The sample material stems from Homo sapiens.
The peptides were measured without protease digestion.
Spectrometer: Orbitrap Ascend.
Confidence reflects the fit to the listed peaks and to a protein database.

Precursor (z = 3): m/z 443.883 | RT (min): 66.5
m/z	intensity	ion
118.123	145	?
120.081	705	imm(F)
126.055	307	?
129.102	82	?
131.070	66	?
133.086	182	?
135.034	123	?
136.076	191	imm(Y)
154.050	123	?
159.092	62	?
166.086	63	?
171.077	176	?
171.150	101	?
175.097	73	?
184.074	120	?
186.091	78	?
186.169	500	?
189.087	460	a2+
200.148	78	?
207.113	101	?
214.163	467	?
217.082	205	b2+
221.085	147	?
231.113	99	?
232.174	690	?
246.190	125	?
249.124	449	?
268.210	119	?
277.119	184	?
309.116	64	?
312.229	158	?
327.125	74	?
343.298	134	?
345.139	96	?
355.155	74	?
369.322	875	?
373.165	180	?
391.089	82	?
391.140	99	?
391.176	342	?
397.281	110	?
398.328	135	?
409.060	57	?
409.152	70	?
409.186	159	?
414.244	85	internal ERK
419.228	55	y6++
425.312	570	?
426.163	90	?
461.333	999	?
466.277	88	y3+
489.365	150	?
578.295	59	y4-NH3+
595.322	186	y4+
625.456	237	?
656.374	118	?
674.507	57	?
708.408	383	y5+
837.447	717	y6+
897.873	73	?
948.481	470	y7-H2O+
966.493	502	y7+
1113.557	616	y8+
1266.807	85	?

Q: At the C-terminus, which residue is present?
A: Tyrosine, Y.

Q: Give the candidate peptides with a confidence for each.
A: SEFEELERKY (confident, 99%)

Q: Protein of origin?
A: Lysine-specific demethylase 4A (KDM4A, O75164), residues 112 to 121.

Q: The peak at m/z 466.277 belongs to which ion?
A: The peak at m/z 466.277 is the ion y3+, which here means the last 3 residues (RKY), charge 1+.

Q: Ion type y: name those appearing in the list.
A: y3, y4, y5, y6, y7 and y8.